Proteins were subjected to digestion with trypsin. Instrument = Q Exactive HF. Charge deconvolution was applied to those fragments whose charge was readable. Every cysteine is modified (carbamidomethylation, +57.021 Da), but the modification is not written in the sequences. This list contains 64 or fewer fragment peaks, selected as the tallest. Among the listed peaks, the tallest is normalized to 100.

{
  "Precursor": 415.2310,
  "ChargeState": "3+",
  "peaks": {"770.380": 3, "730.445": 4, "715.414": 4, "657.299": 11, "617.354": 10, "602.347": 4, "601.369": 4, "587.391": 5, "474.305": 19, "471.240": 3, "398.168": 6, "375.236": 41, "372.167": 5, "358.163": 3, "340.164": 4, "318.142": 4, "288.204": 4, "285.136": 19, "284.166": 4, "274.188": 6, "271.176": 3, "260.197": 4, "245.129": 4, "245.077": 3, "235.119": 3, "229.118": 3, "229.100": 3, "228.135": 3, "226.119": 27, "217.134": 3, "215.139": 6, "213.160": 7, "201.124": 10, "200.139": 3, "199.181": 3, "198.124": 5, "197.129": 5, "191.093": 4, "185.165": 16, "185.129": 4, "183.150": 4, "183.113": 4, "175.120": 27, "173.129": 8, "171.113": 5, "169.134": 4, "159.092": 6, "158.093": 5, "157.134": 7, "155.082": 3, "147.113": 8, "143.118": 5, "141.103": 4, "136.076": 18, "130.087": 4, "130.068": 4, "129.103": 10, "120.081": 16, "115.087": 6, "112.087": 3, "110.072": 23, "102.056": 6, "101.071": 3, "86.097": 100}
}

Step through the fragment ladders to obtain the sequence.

Neutral mass 1242.671 Da (precursor m/z 415.2310, 3+).

The y ions, taken from the C-terminus, build up from water plus a proton (19.018):
y1 175.120: +156.102 = R
y2 288.204: +113.084 = L/I
y3 375.236: +87.032 = S
y4 474.305: +99.069 = V
y5 587.391: +113.086 = L/I
Intact peptide (MH+) less the final y ion: 656.29 = an unassigned stretch

b ions, from the N-terminus, starting at a proton (1.007):
b2 285.136: +284.129 = a mass that would fit F + H
b3 372.167: +87.031 = S
b4 471.240: +99.073 = V
b6 657.299: +186.059 = a mass that would fit A + D, or E + G
b7 770.380: +113.081 = L/I

These steps get as far as [284.129]SV[186.059]LVSLR, leaving the gaps open. Each L may be isoleucine.

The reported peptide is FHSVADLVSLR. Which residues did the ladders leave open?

284.129: FH, 284.127 by calculation
186.059: AD, 186.064 by calculation
The peptide's calculated mass is 1242.672 Da.

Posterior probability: 0.99
Ion assignments: 175.120 = y1 | 288.204 = y2 | 375.236 = y3 | 474.305 = y4 | 587.391 = y5 | 285.136 = b2 | 372.167 = b3 | 471.240 = b4 | 657.299 = b6 | 770.380 = b7 | 158.093 = y1-NH3 | 271.176 = y2-NH3 | 143.118 = VA-CO internal | 171.113 = VA internal | 173.129 = SL-CO internal | 183.113 = SL-H2O internal | 185.165 = LV-CO internal | 201.124 = SL internal | 213.160 = LV internal | 229.118 = DL internal | 86.097 = imm(L/I) | 110.072 = imm(H) | 112.087 = imm(R-NH3) | 120.081 = imm(F)